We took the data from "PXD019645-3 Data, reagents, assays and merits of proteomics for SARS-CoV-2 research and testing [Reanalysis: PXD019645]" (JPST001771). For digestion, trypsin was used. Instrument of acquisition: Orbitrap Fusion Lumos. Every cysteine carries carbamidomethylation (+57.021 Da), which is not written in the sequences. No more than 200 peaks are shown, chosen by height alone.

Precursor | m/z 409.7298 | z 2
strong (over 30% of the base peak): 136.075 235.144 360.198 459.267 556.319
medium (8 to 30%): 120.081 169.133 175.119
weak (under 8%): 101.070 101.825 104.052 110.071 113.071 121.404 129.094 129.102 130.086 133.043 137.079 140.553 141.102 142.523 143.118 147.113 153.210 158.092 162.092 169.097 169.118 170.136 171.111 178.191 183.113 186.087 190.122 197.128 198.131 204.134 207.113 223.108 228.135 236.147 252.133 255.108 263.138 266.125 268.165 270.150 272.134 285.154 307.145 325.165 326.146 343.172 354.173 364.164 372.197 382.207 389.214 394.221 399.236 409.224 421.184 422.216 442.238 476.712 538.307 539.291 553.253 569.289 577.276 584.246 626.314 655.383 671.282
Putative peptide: YVPVANR (near certain, 99%)
Molecular formula: C37H59N11O10
Share of listed intensity explained: 77%
Bond coverage: 5 of 6
Precursor neutral mass: 817.445 Da
Stretches of unproven order: A5-N6
Labelled peaks:
mz,ion
175.119,y1 +R
556.319,y5
655.383,y6 +V
263.138,b2 +YV
360.198,b3 +P
459.267,b4 +V
158.092,y1-NH3
272.134,y2-NH3
343.172,y3-NH3
442.238,y4-NH3
539.291,y5-NH3
270.150,y5-NH3^2
235.144,a2
143.118,VA-CO internal
169.133,VP-CO internal
171.111,VA internal
186.087,AN internal
197.128,VP internal
268.165,PVA internal
285.154,VAN internal
382.207,PVAN internal
136.075,Imm-Y
137.079,Imm-Y 13C
170.136,VP-CO internal 13C
198.131,VP internal 13C
236.147,a2 13C